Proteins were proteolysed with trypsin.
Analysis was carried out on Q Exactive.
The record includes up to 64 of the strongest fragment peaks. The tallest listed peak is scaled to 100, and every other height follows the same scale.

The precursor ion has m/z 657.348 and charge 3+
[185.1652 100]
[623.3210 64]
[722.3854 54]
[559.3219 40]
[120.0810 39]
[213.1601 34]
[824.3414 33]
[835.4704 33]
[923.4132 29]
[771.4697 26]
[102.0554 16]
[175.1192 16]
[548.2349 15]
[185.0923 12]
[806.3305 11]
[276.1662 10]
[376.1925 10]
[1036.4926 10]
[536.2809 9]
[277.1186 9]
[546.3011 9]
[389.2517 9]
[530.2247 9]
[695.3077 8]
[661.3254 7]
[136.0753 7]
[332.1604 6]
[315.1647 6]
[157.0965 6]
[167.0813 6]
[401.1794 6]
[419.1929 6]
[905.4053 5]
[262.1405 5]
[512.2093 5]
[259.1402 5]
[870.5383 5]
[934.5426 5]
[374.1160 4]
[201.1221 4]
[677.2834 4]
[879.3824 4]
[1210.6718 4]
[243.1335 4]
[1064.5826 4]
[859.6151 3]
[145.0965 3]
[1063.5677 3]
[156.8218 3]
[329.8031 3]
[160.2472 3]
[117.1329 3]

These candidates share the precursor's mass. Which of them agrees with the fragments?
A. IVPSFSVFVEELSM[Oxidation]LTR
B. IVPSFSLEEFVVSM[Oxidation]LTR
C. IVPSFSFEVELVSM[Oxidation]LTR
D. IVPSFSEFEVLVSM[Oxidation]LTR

Candidate D: IVPSFSEFEVLVSM[Oxidation]LTR. b and y ions that find a matching peak: 6 for A, 7 for B, 9 for C and 12 for D.

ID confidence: 99%
Peak assignments:
- 102.0554: Imm-E
- 120.0810: Imm-F
- 157.0965: int PS-CO
- 167.0813: int PS-H2O
- 175.1192: y1+
- 185.0923: int PS
- 185.1652: a2+
- 213.1601: b2+
- 259.1402: y2-NH3+
- 276.1662: y2+
- 277.1186: int EF
- 332.1604: int PSF
- 389.2517: y3+
- 419.1929: int PSFS
- 536.2809: y4+
- 548.2349: int PSFSE
- 559.3219: y5-CH4SO+
- 623.3210: y5+
- 695.3077: int PSFSEF
- 722.3854: y6+
- 771.4697: y7-CH4SO+
- 835.4704: y7+
- 870.5383: y8-CH4SO+
- 934.5426: y8+
- 1036.4926: b9+
- 1063.5677: y9+
- 1210.6718: y10+